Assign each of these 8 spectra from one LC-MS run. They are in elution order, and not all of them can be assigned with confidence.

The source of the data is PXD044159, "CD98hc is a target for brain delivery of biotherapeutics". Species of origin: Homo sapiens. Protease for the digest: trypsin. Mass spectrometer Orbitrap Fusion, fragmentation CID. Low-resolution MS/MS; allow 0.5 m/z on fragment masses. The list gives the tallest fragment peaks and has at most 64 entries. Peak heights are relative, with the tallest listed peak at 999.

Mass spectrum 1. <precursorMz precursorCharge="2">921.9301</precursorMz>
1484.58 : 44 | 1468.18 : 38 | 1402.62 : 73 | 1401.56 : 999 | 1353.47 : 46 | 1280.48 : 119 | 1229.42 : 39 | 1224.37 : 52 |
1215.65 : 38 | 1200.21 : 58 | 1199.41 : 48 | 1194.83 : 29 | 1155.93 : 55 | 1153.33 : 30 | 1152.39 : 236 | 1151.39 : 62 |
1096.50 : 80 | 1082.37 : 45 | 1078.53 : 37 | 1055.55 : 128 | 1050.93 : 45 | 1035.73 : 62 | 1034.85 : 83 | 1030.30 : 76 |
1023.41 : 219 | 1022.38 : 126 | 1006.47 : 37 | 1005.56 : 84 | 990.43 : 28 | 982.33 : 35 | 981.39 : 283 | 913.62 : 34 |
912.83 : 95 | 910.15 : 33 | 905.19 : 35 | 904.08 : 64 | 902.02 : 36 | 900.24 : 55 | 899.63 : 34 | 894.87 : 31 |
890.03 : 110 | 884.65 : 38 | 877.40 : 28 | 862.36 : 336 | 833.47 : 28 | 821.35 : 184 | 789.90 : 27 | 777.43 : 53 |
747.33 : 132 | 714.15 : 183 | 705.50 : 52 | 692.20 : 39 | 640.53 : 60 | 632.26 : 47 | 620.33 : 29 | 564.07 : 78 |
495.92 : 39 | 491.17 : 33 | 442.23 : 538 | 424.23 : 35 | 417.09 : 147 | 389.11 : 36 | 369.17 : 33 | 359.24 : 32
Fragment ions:
y4: 442.23
y9: 981.39
y10: 1096.50
y13: 1484.58
b1: 359.24
b3: 632.26
b4: 747.33
b5: 862.36
b7: 1082.37
b8: 1229.42
b10: 1401.56
y4-H2O: 424.23
y10-H2O: 1078.53
y12-H2O: 1353.47
p-H2O 2+: 912.83
y9 iso1: 982.33
b10 iso1: 1402.62
Ranking:
- [+229.1629]-ELC[+57.0215]DDGYFGDPLGR (confidence 0.99)

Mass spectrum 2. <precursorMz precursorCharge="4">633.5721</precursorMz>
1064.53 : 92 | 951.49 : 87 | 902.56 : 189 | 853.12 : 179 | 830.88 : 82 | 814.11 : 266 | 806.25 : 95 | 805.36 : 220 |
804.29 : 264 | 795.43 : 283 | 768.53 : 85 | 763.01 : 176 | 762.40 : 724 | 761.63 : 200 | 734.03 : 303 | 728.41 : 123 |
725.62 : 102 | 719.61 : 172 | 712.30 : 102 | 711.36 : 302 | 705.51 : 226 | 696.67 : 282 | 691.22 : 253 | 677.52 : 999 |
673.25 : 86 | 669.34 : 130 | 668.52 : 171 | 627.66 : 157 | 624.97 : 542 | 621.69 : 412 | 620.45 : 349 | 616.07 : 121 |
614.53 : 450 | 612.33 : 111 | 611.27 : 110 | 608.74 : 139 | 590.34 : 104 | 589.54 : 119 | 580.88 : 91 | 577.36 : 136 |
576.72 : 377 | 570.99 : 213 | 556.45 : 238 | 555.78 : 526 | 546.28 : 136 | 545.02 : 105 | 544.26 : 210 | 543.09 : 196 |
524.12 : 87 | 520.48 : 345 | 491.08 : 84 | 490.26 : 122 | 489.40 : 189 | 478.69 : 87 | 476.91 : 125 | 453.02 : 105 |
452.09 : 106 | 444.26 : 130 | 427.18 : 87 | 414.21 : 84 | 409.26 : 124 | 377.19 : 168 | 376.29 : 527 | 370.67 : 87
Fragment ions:
y1: 376.29
y2: 489.40
y7 2+: 520.48
y8 2+: 555.78
y9 2+: 620.45
y10 2+: 677.52
y11 2+: 734.03
y12 2+: 814.11
y13 3+: 576.72
y14 3+: 614.53
b6: 691.22
b7: 804.29
b12 2+: 711.36
b5-H2O: 544.26
b6-H2O: 673.25
y1 iso1: 377.19
Ranking:
- VEDM[+15.9949]AELTC[+57.0215]LNEASVLHNLK[+229.1629] (confidence 0.99)

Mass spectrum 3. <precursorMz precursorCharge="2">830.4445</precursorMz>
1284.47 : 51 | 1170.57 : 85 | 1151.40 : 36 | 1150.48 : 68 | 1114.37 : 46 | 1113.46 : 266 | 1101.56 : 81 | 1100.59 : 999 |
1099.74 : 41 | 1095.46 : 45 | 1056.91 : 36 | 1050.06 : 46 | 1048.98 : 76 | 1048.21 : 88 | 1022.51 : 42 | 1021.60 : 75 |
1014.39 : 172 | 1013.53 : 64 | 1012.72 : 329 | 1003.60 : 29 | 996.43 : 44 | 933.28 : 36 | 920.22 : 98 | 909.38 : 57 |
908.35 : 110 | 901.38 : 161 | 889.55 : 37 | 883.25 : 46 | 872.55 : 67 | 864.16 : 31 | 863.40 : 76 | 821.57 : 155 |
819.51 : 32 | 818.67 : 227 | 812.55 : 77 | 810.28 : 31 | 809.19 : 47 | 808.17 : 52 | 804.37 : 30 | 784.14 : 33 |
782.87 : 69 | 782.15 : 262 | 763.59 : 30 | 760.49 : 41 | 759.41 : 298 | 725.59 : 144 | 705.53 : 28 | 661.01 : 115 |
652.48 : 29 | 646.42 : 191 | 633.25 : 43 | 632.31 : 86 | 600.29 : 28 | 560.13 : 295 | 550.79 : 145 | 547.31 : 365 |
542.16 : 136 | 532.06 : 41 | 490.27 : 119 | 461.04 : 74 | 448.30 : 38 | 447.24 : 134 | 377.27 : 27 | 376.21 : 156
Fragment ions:
y1: 376.21
y2: 490.27
y3: 547.31
y4: 646.42
y5: 759.41
y6: 872.55
y7: 1003.60
y8: 1100.59
y8 2+: 550.79
y9 2+: 600.29
b4: 461.04
b5: 560.13
b8: 901.38
b9: 1014.39
b10: 1113.46
b11: 1170.57
b12: 1284.47
b5-H2O: 542.16
b8-H2O: 883.25
b9-H2O: 996.43
b10-H2O: 1095.46
p-H2O 2+: 821.57
y1 iso1: 377.27
y5 iso1: 760.49
y8 iso1: 1101.56
b10 iso1: 1114.37
Ranking:
- DTEDVPMILVGNK[+229.1629] (confidence 0.99)

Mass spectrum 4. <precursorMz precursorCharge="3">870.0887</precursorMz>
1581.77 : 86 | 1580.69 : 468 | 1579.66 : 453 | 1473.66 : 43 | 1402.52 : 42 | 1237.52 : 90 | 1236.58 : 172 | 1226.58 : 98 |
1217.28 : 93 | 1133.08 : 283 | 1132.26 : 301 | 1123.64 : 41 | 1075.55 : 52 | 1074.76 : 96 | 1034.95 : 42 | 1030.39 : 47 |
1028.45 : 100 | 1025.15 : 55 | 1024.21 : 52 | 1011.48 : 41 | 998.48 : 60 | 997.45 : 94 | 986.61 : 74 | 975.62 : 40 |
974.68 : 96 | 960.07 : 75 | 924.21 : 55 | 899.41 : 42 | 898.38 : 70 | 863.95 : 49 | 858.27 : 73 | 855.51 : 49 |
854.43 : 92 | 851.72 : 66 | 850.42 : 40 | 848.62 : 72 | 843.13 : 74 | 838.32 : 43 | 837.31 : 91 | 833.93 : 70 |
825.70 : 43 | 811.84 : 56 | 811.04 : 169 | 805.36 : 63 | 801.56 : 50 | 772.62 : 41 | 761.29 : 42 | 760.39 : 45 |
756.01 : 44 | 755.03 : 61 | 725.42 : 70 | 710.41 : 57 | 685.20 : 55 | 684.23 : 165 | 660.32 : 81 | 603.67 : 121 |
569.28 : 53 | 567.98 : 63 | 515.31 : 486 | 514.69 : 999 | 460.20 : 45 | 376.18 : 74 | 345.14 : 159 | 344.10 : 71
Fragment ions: no ion series assigned
Ranking: no peptide assigned

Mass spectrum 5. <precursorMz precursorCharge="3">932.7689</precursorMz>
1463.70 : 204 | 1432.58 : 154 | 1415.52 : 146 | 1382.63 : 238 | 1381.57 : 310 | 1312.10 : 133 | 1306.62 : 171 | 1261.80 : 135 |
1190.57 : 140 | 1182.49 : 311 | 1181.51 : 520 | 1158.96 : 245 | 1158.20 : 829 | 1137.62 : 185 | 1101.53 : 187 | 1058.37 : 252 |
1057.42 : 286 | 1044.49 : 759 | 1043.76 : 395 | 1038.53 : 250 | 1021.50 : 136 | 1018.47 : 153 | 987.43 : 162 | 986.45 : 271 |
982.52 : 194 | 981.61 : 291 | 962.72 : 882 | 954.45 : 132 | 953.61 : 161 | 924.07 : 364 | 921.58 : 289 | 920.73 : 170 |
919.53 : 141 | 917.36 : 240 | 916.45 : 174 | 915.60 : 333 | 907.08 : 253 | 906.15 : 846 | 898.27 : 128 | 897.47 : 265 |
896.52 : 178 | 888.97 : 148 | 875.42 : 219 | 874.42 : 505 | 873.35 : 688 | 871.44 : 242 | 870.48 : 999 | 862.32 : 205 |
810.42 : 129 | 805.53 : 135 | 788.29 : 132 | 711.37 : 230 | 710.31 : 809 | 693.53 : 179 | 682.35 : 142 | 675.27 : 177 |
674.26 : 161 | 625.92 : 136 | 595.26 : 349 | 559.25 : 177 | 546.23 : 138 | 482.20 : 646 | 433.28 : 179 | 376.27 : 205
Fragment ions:
y3: 482.20
y4: 595.26
y5: 710.31
y6: 873.35
y7: 986.45
y8: 1057.42
y11: 1415.52
b5: 788.29
b6: 917.36
b7: 1018.47
b8: 1181.51
b10: 1381.57
b13 2+: 870.48
b14 2+: 906.15
b15 2+: 962.72
b16 2+: 1043.76
b17 2+: 1101.53
b18 2+: 1158.20
b10-H2O 2+: 682.35
b15-H2O 2+: 953.61
y5 iso1: 711.37
y7 iso1: 987.43
b8 iso1: 1182.49
b10 iso1: 1382.63
Ranking:
- [+229.1629]-VENTDETYSIDNEALYDIC[+57.0215]FR (confidence 0.99)

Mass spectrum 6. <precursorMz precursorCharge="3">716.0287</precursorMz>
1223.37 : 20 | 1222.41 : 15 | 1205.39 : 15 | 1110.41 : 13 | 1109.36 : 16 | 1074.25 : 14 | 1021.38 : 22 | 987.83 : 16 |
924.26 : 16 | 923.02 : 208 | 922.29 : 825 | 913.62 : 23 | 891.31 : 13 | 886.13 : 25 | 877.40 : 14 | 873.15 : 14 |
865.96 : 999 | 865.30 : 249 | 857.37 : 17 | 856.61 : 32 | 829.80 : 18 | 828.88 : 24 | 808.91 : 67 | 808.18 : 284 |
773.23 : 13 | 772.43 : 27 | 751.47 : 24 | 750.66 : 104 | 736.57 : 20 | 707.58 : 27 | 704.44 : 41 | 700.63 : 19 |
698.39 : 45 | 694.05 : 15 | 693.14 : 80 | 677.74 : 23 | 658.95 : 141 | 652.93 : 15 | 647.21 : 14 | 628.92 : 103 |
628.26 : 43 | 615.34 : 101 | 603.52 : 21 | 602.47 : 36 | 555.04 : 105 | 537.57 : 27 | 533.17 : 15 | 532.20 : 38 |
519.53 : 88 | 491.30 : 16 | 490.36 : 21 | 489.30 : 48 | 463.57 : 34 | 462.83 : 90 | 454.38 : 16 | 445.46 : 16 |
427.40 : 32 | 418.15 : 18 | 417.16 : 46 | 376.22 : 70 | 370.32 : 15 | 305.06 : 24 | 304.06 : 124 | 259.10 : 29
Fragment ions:
y1: 376.22
y2: 489.30
y3: 602.47
y5 2+: 427.40
y6 2+: 462.83
y9 2+: 628.26
y10 2+: 693.14
y11 2+: 750.66
y12 2+: 808.18
y13 2+: 865.30
y14 2+: 922.29
y14 3+: 615.34
y15 3+: 658.95
b3: 304.06
b4: 417.16
b5: 532.20
b8: 891.31
b10: 1109.36
b13 2+: 704.44
b16 2+: 886.13
y13-H2O 2+: 856.61
y7 2+ or b9 2+: 519.53
y8 2+ or b10 2+: 555.04
b4 iso1: 418.15
y2 iso1: 490.36
b5 iso1: 533.17
b10 iso1: 1110.41
Ranking:
- DGMLDDDEFALANHLIK[+229.1629] (confidence 0.99)

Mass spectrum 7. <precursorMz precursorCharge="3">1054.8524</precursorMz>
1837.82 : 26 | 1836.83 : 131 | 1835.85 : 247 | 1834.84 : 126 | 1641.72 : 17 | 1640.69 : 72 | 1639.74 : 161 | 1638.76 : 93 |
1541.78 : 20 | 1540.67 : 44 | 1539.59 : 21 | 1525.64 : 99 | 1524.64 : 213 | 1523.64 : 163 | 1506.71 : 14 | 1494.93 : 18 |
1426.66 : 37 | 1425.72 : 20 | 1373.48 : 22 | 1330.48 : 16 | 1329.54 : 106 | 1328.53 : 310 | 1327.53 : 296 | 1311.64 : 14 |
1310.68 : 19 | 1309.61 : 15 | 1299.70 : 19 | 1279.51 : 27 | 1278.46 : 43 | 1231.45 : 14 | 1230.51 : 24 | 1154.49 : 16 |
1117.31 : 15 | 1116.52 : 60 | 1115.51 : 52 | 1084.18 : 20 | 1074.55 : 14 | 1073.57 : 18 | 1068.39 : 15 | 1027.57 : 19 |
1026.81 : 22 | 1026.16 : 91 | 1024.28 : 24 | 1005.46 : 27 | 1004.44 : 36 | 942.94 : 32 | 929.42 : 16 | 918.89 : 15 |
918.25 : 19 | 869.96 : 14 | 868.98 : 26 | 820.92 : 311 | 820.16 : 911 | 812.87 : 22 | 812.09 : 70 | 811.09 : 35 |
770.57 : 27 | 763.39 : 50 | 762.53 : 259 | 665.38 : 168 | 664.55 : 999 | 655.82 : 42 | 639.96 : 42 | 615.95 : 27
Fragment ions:
y9: 1004.44
y11: 1230.51
y11 2+: 615.95
y12: 1327.53
y12 2+: 664.55
y13: 1426.66
y14: 1523.64
y14 2+: 762.53
y15 2+: 812.09
y16 2+: 868.98
y17 2+: 942.94
b8: 1115.51
b9: 1278.46
b11: 1539.59
b12: 1638.76
b12 2+: 820.16
b14: 1834.84
y9 iso1: 1005.46
y11 iso1: 1231.45
b9 iso1: 1279.51
y12 iso1: 1328.53
Ranking:
- [+229.1629]-LLSQEEGEYFNVPVPPEGSEANEELR selected as M+1 (confidence 0.45)
- [+229.1629]-LLSQEEGEYFN[+0.9840]VPVPPEGSEANEELR (confidence 0.35)
- [+229.1629]-LLSQEEGEYFNVPVPPEGSEAN[+0.9840]EELR (confidence 0.05)
- something unlisted (confidence 0.15)

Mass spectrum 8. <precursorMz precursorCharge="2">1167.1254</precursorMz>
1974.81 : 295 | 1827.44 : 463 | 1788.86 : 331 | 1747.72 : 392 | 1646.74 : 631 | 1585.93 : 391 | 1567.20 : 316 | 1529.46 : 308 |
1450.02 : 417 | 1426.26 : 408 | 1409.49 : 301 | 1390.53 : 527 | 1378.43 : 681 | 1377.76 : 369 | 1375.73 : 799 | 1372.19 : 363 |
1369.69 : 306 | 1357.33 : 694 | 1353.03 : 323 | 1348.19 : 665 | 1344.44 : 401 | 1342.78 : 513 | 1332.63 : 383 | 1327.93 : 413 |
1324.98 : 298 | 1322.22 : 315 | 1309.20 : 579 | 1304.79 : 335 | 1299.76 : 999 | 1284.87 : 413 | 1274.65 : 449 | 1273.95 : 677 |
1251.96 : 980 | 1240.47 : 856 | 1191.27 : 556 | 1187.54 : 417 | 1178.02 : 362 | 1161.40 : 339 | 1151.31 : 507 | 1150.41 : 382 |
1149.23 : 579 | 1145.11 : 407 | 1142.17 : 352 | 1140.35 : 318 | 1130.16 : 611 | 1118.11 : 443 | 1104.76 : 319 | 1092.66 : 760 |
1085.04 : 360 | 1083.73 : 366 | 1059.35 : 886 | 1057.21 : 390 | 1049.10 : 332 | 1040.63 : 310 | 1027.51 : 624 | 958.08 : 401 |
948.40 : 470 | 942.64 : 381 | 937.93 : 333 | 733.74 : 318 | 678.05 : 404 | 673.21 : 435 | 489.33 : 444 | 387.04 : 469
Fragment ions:
y2: 489.33
y9: 1161.40
y10: 1274.65
y11: 1375.73
y14: 1646.74
y16 2+: 937.93
b10: 1059.35
Ranking:
- MLVDDIGDVTITNDGATILK[+229.1629] (confidence 0.50)
- something unlisted (confidence 0.50)